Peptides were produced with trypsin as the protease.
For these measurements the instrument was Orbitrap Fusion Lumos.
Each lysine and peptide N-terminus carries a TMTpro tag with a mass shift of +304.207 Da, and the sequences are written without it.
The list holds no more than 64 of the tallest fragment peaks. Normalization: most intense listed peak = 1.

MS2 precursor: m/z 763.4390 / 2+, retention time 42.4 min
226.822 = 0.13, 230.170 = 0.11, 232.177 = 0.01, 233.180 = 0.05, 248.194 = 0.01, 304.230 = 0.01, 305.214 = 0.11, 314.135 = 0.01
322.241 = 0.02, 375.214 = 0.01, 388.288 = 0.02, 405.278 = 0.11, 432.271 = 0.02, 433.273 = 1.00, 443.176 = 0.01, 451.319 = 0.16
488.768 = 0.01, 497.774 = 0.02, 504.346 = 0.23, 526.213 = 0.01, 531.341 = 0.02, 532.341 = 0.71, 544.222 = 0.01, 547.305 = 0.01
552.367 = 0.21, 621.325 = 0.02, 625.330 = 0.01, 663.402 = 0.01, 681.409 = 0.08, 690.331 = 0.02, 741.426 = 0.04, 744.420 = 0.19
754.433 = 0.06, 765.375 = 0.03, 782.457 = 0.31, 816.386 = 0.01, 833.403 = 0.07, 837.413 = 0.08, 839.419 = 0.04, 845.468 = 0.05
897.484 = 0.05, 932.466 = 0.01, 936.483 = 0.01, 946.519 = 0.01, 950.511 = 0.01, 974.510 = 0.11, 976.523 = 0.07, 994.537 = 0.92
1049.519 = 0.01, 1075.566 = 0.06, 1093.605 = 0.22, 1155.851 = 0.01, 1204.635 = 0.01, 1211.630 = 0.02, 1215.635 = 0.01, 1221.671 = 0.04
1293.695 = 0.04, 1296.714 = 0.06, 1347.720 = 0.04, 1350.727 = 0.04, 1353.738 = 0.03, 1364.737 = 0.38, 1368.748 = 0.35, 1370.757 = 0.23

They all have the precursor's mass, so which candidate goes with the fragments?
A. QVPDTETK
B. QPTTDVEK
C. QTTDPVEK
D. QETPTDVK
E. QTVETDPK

A
Per candidate, the matched b and y ions number 15 for A, 6 for B, 6 for C, 5 for D and 6 for E.

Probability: 99%
What each peak is: 451.319: y1, 552.367: y2, 681.409: y3, 782.457: y4, 897.484: y5, 994.537: y6, 497.774: y6^2, 1093.605: y7, 547.305: y7^2, 433.273: b1, 532.341: b2, 744.420: b4, 845.468: b5, 974.510: b6, 1075.566: b7, 663.402: y3-H2O, 976.523: y6-H2O, 488.768: y6-H2O^2, 405.278: a1, 504.346: a2, 946.519: a6, 754.433: precursor-H2O^2, 314.135: internal PDT, 443.176: internal PDTE, 544.222: internal PDTET, 305.214: intact tag